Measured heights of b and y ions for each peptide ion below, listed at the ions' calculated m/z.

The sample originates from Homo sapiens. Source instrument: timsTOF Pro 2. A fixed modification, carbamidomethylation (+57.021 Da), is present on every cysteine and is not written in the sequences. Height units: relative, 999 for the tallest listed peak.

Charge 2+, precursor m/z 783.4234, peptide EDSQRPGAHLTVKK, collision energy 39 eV
[
588.408; 999 "y5"
978.439; 967 "b9"
616.269; 797 "b5"
725.467; 755 "y6"
796.504; 712 "y7"
1291.639; 701 "b12"
1192.571; 606 "b11"
1091.523; 584 "b10"
950.578; 478 "y9"
475.324; 383 "y4"
1106.679; 287 "y10"
841.380; 202 "b8"
]

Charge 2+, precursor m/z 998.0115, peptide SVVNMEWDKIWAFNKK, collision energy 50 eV
[
1388.667; 999 "b11"
400.219; 835 "b4"
846.381; 737 "b7"
961.408; 737 "b8"
1034.615; 647 "y8"
1464.763; 606 "y11"
660.302; 524 "b6"
1149.641; 459 "y9"
1335.721; 393 "y10"
]

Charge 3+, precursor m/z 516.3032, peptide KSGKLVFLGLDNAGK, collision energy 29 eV
[
674.347; 999 "y7"
760.472; 381 "b7"
613.403; 320 "b6"
389.214; 293 "y4"
401.251; 286 "b4"
522.334; 254 "b10++"
380.739; 247 "b7++"
617.325; 244 "y6"
514.335; 237 "b5"
787.431; 230 "y8"
504.241; 176 "y5"
873.556; 139 "b8"
934.499; 130 "y9"
1033.568; 107 "y10"
930.577; 68 "b9"
]